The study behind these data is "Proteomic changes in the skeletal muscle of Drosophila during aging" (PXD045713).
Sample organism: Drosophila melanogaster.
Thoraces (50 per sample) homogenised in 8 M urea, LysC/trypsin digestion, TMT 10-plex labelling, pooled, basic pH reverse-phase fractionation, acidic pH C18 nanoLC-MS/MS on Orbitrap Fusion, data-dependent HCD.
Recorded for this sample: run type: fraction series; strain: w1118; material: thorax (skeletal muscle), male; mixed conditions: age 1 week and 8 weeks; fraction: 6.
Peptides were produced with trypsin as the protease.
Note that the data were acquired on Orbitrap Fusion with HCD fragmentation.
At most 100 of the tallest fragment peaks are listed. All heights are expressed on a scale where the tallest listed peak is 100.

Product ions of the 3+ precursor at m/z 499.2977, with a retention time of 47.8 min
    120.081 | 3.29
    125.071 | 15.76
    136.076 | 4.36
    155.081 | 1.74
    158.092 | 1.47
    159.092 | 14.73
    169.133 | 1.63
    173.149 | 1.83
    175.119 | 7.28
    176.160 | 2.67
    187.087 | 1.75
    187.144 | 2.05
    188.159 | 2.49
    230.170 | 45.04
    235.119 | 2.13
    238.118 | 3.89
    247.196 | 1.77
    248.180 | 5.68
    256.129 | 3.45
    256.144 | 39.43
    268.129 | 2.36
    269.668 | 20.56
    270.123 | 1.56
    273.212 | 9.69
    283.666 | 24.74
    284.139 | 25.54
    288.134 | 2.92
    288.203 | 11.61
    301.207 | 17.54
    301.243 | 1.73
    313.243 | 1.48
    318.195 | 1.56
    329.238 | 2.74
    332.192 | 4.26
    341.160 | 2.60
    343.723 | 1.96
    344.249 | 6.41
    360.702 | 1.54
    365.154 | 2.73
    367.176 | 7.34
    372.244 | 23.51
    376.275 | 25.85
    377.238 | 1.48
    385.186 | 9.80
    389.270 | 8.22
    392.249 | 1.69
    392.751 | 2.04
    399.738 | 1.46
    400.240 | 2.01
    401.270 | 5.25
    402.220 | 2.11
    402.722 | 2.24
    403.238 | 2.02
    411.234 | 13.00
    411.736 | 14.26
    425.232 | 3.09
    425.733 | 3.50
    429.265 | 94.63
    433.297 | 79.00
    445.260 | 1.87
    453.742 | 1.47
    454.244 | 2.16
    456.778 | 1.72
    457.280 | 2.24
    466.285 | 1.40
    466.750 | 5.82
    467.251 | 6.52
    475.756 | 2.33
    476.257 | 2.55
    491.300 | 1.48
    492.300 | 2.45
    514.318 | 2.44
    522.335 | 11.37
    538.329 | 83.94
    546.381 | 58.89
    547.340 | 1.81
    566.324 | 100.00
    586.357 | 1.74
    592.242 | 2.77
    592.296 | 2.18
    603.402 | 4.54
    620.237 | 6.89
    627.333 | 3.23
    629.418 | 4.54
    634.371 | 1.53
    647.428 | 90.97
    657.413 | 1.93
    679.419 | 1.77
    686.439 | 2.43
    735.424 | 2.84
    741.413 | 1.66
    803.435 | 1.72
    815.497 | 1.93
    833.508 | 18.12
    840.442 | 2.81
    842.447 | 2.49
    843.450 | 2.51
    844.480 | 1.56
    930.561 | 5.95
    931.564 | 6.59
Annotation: 376.275 [y1 +K(tmt)], 433.297 [y2 +G], 546.381 [y3 +L], 647.428 [y4 +T], 833.508 [y5 +W], 930.561 [y6 +P], 301.207 [b1 +(tmt)-A], 372.244 [b2 +A], 429.265 [b3 +G], 566.324 [b4 +H], 283.666 [b4(2+)], 332.192 [b5(2+) +P], 425.232 [b6(2+) +W], 475.756 [b7(2+) +T], 629.418 [y4-H2O], 815.497 [y5-H2O], 456.778 [y6-H2O(2+)], 466.750 [b7-H2O(2+)], 273.212 [a1], 344.249 [a2], 401.270 [a3], 538.329 [a4], 235.119 [internal-HP], 256.144 [internal-PW-CO], 270.123 [internal-WT-H2O], 284.139 [internal-PW], 288.134 [internal-WT], 367.176 [internal-PWT-H2O], 385.186 [internal-PWT], 159.092 [imm(W)], 230.170 [cleaved tag], 467.251 [b7-H2O(2+) isotope], 476.257 [b7(2+) isotope], 931.564 [y6 isotope]
Sequence: (tmt)-AAGHPWTLGK(tmt)
Reliability: 0.99
Lower-ranked matches: none
PTMs: a TMT 6/10/11-plex tag on the N-terminus and a TMT 6/10/11-plex tag on K10; Formula: C64[13C]8H112N16[15N]2O16; Calculated mass: 1494.8713 Da; Mass error: -0.0 ppm; Backbone bonds with an ion: 9 of 9; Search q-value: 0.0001; Precursor neutral mass: 1494.871 Da